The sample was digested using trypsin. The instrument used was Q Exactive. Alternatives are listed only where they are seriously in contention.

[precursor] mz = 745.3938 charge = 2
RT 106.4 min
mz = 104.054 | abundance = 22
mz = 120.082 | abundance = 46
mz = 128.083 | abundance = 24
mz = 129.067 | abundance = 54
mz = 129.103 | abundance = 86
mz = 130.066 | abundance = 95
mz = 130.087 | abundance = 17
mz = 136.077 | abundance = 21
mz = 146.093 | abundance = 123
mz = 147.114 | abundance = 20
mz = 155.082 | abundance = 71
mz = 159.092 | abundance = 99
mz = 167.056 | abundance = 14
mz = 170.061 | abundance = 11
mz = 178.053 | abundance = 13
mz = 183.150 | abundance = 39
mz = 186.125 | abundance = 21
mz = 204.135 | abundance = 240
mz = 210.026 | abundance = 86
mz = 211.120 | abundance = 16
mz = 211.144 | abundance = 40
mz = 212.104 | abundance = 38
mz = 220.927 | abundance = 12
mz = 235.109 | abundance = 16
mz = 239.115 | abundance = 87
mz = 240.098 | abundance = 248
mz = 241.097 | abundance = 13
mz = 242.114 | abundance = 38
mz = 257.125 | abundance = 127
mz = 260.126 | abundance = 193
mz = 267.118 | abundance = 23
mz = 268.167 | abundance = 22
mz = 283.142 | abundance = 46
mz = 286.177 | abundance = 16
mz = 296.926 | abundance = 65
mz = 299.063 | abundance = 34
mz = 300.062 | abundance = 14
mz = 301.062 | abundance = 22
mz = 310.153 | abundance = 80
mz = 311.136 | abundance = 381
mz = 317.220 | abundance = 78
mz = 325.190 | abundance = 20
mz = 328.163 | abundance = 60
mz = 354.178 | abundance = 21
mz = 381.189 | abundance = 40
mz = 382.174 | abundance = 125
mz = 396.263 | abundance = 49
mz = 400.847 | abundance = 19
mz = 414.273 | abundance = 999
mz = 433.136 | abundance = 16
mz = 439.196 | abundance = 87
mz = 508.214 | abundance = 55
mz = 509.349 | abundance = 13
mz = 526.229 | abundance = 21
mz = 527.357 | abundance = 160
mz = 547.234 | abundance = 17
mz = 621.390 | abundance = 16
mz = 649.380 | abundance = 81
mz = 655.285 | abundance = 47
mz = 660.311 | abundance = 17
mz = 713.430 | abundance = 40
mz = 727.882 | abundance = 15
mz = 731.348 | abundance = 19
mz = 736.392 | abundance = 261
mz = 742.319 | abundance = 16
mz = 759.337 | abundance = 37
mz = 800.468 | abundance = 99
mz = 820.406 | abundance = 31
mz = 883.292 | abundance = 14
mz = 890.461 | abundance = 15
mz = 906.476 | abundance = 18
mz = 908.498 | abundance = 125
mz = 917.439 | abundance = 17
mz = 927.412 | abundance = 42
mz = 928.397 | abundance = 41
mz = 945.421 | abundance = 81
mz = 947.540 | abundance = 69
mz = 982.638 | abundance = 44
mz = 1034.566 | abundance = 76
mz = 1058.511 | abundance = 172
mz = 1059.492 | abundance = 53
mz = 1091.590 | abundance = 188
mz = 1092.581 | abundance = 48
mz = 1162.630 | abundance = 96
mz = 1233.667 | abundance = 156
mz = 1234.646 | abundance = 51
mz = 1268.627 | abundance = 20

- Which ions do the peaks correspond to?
  147.114 y1; 204.135 y2; 317.220 y3; 414.273 y4; 527.357 y5; 713.430 y6; 800.468 y7; 947.540 y8; 1034.566 y9; 1091.590 y10; 1162.630 y11; 1233.667 y12; 257.125 b2; 328.163 b3; 129.103 y1-18; 130.087 y1-17; 186.125 y2-18; 396.263 y4-18; 239.115 b2-18; 240.098 b2-17; 310.153 b3-18; 311.136 b3-17; 381.189 b4-18; 382.174 b4-17; 439.196 b5-17; 526.229 b6-17; 759.337 b8-18; 945.421 b9-18; 1058.511 b10-18; 1059.492 b10-17; 736.392 precursor-18^2; 129.067 int. AG; 183.150 int. LP-28; 211.144 int. LP; 235.109 int. SF; 268.167 int. PLG; 120.082 imm F; 159.092 imm W

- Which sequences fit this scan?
    QQAAGSFSWLPLGK - 0.99

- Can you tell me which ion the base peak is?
  It is y4 at m/z 414.273: the last 4 residues (PLGK), charge 1+.

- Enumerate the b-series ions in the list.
  b2 and b3.

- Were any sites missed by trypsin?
  Zero missed sites.